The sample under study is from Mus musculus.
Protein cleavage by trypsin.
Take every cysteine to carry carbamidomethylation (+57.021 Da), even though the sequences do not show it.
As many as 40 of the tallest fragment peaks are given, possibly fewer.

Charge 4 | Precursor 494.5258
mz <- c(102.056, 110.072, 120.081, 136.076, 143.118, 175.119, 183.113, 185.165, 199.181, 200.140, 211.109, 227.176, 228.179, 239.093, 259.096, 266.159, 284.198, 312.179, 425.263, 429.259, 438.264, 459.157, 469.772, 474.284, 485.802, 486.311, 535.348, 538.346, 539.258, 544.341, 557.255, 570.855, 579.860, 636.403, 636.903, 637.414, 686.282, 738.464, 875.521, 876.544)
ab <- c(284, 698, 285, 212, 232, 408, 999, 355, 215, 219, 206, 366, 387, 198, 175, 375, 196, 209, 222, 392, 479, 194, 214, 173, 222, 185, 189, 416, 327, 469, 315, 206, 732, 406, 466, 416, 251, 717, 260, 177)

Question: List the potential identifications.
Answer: QVEEAM(ox)LAVLHTVLLHR
Match probability: 0.99

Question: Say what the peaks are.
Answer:
| m/z | ion |
|---|---|
| 102.056 | imm(E) |
| 110.072 | imm(H) |
| 175.119 | y1 |
| 199.181 | internal LL-CO |
| 200.140 | a2 |
| 211.109 | b2-NH3 |
| 227.176 | internal LL |
| 284.198 | internal LAV |
| 312.179 | y2 |
| 425.263 | y3 |
| 429.259 | y7-H2O(2+) |
| 438.264 | y7(2+) |
| 485.802 | y8-H2O(2+) |
| 538.346 | y4 |
| 544.341 | y9(2+) |
| 557.255 | b5 |
| 570.855 | y10-H2O(2+) |
| 579.860 | y10(2+) |
| 636.403 | y11(2+) |
| 636.903 | y11(2+) iso1 |
| 637.414 | y5 |
| 686.282 | b6-H2O |
| 738.464 | y6 |
| 875.521 | y7 |